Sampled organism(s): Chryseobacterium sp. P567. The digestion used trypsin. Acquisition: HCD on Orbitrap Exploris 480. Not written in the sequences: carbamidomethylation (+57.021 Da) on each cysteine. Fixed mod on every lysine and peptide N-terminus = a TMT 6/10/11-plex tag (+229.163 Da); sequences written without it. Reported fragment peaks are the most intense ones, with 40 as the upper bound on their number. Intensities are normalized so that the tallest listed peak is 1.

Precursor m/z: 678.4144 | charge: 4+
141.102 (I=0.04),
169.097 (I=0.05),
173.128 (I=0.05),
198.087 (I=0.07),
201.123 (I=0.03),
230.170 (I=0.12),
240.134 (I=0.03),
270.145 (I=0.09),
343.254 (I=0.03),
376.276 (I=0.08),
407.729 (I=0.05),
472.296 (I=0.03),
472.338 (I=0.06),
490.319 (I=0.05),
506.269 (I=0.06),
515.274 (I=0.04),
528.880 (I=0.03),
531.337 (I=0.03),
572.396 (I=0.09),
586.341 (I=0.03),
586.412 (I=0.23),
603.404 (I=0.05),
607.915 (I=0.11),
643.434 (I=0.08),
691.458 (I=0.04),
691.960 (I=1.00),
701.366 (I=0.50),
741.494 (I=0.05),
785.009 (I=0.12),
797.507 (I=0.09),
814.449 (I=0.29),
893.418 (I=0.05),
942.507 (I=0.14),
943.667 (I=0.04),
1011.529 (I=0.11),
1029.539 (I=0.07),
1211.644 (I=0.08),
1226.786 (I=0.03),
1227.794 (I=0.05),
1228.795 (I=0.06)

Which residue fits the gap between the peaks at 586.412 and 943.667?
Gap 357.255: lysine (K) with a TMT 6/10/11-plex tag, residue mass 357.258.

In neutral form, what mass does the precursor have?
Mass (neutral) 2709.628 Da, computed as (m/z − 1.00728) × 4.

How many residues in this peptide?
19 residues in total.

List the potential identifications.
  IENDIQSISVPAASIKPIK - 99%

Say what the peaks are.
y1 +K	376.276
y3 +PI	586.412
y4 +K	943.667
y4(2+)	472.338
y5(2+) +I	528.880
y6(2+) +S	572.396
y7(2+) +A	607.915
y8(2+) +A	643.434
y9(2+) +P	691.960
y10(2+) +V	741.494
y11(2+) +S	785.009
b1 +I	343.254
b2 +E	472.296
b3 +N	586.341
b4 +D	701.366
b5 +I	814.449
b6 +Q	942.507
b7 +S	1029.539
b7-H2O	1011.529
b9-H2O	1211.644
internal PA-CO	141.102
internal PA	169.097
internal SI-CO	173.128
internal SI	201.123
internal PAA	240.134
internal PAASIK	797.507
cleaved tag	230.170